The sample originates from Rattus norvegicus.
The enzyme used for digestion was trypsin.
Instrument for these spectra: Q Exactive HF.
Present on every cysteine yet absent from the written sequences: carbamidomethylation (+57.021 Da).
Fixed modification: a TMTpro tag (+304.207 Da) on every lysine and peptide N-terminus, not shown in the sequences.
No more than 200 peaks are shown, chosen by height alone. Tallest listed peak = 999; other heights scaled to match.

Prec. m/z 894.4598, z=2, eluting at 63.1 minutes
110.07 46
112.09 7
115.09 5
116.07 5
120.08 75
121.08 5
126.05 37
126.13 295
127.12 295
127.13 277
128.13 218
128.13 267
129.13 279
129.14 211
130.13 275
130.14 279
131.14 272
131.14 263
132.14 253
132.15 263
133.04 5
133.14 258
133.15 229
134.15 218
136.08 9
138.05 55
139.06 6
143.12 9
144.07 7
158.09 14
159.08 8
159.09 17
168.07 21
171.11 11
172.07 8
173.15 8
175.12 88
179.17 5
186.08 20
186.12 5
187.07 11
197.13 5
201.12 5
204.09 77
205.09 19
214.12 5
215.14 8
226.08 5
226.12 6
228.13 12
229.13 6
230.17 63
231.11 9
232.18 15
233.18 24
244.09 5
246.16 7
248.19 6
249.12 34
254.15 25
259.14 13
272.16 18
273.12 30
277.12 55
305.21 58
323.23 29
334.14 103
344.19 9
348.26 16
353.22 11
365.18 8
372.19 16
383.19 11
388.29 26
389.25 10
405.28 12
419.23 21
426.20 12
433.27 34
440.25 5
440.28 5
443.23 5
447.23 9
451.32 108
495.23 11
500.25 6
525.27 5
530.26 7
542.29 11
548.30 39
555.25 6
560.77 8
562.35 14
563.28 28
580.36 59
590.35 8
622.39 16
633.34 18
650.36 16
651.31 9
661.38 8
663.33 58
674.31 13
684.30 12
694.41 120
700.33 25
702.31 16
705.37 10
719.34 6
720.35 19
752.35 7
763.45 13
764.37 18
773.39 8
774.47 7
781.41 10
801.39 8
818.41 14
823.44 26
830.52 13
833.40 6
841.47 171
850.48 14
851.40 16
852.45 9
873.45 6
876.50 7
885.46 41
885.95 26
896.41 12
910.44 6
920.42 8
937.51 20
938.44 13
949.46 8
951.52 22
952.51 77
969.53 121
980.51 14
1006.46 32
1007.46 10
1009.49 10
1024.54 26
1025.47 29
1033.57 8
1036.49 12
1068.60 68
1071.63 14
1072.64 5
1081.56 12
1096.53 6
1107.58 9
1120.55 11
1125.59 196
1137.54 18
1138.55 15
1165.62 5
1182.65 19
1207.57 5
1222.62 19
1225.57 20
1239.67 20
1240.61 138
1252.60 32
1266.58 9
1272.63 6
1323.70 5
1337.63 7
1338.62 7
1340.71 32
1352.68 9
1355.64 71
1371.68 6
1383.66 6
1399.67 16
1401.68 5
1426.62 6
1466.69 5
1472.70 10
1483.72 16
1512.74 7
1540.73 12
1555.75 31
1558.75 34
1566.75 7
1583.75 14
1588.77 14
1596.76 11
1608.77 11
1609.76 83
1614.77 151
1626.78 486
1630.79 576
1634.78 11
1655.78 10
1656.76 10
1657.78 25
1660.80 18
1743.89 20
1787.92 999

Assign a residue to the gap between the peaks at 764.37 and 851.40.
Gap 87.03: serine (S), residue mass 87.03.

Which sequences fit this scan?
QDDTSSSINFLTR
Est. probability: 0.99

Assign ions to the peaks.
112.09 immonium R-NH3, 120.08 immonium F, 121.08 immonium F isotope, 126.13 reporter, 127.12 reporter, 127.13 reporter, 128.13 reporter, 128.13 reporter, 129.13 reporter, 129.14 reporter, 130.13 reporter, 130.14 reporter, 131.14 reporter, 131.14 reporter, 132.14 reporter, 132.15 reporter, 133.14 reporter, 133.15 reporter, 134.15 reporter, 158.09 y1-NH3, 175.12 y1, 259.14 y2-NH3, 305.21 cleaved tag, 389.25 y3, 405.28 a1, 433.27 b1, 548.30 b2, 633.34 y5-NH3, 650.36 y5, 663.33 b3, 763.45 y6, 764.37 b4, 833.40 b5-H2O, 850.48 y7, 851.40 b5, 885.46 parent-H2O++, 920.42 b6-H2O, 937.51 y8, 938.44 b6, 1024.54 y9, 1025.47 b7, 1107.58 y10-H2O, 1120.55 b8-H2O, 1125.59 y10, 1222.62 y11-H2O, 1240.61 y11, 1252.60 b9, 1337.63 y12-H2O, 1338.62 y12-NH3, 1355.64 y12, 1371.68 a10, 1399.67 b10, 1512.74 b11, 1596.76 b12-NH3, 1787.92 parent

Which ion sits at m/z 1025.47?
What appears at m/z 1025.47 is b7, namely the first 7 residues (QDDTSSS), charge 1+.

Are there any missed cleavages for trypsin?
None.

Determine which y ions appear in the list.
y1, y3, y5, y6, y7, y8, y9, y10, y11 and y12.

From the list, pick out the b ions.
b1, b2, b3, b4, b5, b6, b7, b9, b10 and b11.